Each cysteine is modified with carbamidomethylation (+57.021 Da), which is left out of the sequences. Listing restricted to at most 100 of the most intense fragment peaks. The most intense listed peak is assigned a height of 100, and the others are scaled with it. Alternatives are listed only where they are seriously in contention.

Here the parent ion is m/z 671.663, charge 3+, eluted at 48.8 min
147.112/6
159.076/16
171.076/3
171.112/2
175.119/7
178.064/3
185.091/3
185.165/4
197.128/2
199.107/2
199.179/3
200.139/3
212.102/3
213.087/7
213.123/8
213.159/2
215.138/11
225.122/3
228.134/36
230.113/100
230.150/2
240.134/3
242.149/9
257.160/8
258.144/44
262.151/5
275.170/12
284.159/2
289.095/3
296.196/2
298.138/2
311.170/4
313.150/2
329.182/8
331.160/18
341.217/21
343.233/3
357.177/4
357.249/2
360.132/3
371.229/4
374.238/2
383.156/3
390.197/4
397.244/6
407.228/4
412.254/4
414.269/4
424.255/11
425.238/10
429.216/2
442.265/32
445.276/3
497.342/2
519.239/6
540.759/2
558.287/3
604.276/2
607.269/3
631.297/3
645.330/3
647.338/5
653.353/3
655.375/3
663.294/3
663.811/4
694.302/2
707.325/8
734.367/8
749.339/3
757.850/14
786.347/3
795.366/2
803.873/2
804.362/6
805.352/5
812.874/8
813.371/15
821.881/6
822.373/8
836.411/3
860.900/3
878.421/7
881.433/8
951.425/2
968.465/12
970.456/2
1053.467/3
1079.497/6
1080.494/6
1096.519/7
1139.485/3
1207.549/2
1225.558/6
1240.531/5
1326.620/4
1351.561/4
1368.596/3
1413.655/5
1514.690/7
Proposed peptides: {"TGVIQTSTEQSFSKEDQK": "very strong"}
Modifications: none | Formula: C84H137N23O34 | Calculated mass: 2011.9698 Da | Bonds covered: 16 of 17 | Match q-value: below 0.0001 | Stretches of unproven order: T1-G2
Assigned peaks:
147.112: y1
275.170: y2
390.197: y3
519.239: y4
647.338: y5
734.367: y6
881.433: y7
968.465: y8
1096.519: y9
1225.558: y10
1326.620: y11
663.811: y11^2
1413.655: y12
707.325: y12^2
1514.690: y13
757.850: y13^2
821.881: y14^2
878.421: y15^2
159.076: b2
258.144: b3
371.229: b4
257.160: y2-H2O
1079.497: y9-NH3
1207.549: y10-H2O
604.276: y10-H2O^2
749.339: y13-NH3^2
812.874: y14-H2O^2
813.371: y14-NH3^2
240.134: b3-H2O
860.900: b16-H2O^2
230.150: a3
343.233: a4
341.217: internal VIQ
442.265: internal VIQT
1080.494: y9-NH3 isotope

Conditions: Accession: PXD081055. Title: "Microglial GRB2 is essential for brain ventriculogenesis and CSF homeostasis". Sample source (organism): Mus musculus. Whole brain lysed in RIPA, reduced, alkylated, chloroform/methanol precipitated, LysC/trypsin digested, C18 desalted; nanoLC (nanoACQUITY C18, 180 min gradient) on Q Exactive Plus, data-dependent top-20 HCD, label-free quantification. Experimental condition: material: whole brain; genotype: wild type (Grb2 fl/fl control). The digesting enzyme was trypsin. Fragment spectra were generated by HCD and measured on Q Exactive Plus.